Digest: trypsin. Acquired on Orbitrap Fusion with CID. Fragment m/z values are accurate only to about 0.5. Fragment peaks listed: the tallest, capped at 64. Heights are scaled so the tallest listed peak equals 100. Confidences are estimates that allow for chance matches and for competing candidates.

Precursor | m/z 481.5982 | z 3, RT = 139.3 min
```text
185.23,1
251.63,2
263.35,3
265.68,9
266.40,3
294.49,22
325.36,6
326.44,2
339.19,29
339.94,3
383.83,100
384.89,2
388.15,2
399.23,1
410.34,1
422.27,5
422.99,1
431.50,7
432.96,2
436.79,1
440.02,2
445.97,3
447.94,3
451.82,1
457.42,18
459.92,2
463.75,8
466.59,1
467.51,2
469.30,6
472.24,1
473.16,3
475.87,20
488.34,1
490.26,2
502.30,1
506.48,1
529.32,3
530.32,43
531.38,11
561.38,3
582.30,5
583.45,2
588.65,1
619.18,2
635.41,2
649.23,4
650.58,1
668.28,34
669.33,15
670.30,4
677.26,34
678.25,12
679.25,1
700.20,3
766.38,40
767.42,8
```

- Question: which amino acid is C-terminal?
  Residue: arginine (R).

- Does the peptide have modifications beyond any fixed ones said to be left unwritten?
  Yes; a TMT 6/10/11-plex tag on the N-terminus.

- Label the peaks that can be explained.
  469.30	y3 +FFR
582.30	y4 +L
766.38	y6 +PS
383.83	y6(2+)
457.42	y7(2+) +F
530.32	b2 +(tmt)-YH
265.68	b2(2+)
677.26	b3 +F
339.19	b3(2+)
561.38	b7(2+)
422.27	b5-18(2+)
649.23	a3
475.87	precursor-18(3+)
531.38	b2 M+1
583.45	y4 M+1
678.25	b3 M+1
767.42	y6 M+1

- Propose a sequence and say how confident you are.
  1. (tmt)-YHFPSLFFR - confident

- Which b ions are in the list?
  b2, b3 and b7.

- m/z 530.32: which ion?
  The m/z 530.32 peak is b2, meaning the first 2 residues (YH), charge 1+.

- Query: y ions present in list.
  y3, y4, y6 and y7.

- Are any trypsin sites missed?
  Missed cleavages: none.